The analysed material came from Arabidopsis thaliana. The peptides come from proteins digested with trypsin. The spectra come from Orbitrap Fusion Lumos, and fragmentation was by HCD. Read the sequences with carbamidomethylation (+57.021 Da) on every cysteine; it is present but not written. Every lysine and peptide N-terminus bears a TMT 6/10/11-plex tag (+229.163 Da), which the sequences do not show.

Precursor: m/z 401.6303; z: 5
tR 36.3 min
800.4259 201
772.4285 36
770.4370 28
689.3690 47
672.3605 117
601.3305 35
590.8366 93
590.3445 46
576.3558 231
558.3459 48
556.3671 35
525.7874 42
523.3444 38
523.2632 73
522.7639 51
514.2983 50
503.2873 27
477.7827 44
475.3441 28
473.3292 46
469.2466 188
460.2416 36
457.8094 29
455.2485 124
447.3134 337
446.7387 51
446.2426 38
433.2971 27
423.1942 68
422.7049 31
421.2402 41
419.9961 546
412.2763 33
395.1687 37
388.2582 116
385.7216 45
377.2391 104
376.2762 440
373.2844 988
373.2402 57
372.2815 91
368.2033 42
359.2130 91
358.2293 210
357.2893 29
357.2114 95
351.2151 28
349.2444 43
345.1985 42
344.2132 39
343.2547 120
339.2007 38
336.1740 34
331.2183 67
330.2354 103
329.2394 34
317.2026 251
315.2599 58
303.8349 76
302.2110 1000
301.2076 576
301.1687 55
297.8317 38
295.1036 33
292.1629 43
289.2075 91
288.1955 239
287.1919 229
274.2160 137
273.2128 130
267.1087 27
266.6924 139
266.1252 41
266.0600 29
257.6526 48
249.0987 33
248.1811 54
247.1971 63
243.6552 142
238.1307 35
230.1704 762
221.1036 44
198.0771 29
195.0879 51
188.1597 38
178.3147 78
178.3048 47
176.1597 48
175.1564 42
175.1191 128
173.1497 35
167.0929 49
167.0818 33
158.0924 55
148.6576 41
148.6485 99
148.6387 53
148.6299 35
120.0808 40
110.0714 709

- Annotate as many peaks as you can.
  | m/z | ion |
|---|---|
| 110.0714 | imm H |
| 120.0808 | imm F |
| 230.1704 | intact tag |
| 257.6526 | b_2(2+) |
| 266.1252 | AGH internal |
| 292.1629 | b_3-H2O(2+) |
| 301.1687 | b_3(2+) |
| 349.2444 | a_1 |
| 357.2114 | y_4(2+) |
| 376.2762 | y_1 |
| 377.2391 | b_1 |
| 385.7216 | y_5(2+) |
| 395.1687 | AGHE internal |
| 421.2402 | y_6(2+) |
| 447.3134 | y_2 |
| 460.2416 | b_6-H2O(2+) |
| 469.2466 | b_6(2+) |
| 477.7827 | y_7(2+) |
| 514.2983 | b_2 |
| 525.7874 | b_7(2+) |
| 558.3459 | y_3-H2O |
| 576.3558 | y_3 |
| 601.3305 | b_3 |
| 770.4370 | y_5 |
| 772.4285 | a_5 |
| 800.4259 | b_5 |

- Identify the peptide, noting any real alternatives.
  FHSAQHILAGHEAK, confident

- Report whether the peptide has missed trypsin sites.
  Zero missed sites.

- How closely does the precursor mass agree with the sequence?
  The mass error is +2.2 ppm, as the calculated m/z is 401.6294.

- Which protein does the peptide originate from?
  tRNAse Z TRZ4, mitochondrial (TRZ4, F4J1H7), residues 419 to 432 (other genes whose proteins hold it: 3).